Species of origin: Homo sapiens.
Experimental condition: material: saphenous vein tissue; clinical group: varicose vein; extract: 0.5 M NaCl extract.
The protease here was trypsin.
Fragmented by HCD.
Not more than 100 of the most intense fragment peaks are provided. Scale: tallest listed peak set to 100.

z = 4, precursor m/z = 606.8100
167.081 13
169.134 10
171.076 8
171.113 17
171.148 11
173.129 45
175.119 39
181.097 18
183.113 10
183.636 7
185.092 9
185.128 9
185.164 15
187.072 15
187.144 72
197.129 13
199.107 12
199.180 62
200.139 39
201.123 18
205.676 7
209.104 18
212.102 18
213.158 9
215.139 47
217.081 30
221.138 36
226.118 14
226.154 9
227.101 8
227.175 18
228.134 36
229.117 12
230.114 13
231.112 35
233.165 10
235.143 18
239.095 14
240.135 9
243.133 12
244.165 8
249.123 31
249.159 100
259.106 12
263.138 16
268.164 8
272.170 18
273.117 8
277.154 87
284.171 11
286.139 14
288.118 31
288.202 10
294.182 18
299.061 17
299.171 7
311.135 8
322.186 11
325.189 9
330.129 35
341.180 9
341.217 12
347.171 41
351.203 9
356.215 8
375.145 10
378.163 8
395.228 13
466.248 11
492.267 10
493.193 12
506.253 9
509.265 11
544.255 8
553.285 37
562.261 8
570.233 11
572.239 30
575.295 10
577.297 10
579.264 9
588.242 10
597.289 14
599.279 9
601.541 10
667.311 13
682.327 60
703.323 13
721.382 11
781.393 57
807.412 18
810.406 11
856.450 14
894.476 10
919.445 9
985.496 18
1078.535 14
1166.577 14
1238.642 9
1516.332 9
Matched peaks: y1 +R (175.119), y2 +P (272.170), y4 +GH (466.248), y5 +S (553.285), y6 +E (682.327), y7 +V (781.393), y8 +L (894.476), y11 +ANS (1166.577), b2 +TL (215.139), y10-NH3 (1078.535), b2-H2O (197.129), a2 (187.144), int(ANS) (273.117), int(IDG) (286.139)
Assignment: TLMTQIDGVN(+0.98)LAANSLVESGHPR
Confidence in the match: 60%
Also possible: TLMTQ(+0.98)IDGVNLAANSLVESGHPR [25%]; other [15%]
Positional isomers that this scan does not fully resolve.